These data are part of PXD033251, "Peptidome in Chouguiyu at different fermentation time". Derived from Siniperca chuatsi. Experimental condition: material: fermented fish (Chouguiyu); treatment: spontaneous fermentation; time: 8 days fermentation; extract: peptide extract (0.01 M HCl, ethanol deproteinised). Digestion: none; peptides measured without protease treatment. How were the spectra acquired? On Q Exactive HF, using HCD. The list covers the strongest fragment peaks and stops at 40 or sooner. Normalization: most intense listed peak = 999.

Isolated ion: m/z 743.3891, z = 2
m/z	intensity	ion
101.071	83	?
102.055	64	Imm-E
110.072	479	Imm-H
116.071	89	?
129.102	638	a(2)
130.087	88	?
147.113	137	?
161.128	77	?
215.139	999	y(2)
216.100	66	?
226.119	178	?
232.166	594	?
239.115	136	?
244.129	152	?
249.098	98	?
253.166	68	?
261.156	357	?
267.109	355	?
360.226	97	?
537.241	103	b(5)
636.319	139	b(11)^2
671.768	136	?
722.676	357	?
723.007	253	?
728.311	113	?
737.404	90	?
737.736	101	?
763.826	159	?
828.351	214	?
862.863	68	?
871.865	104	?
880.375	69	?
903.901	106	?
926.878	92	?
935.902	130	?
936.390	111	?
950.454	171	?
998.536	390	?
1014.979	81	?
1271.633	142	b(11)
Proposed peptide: GVNHEKYDKSLPV, 0.60
Measured neutral mass: 1484.764 Da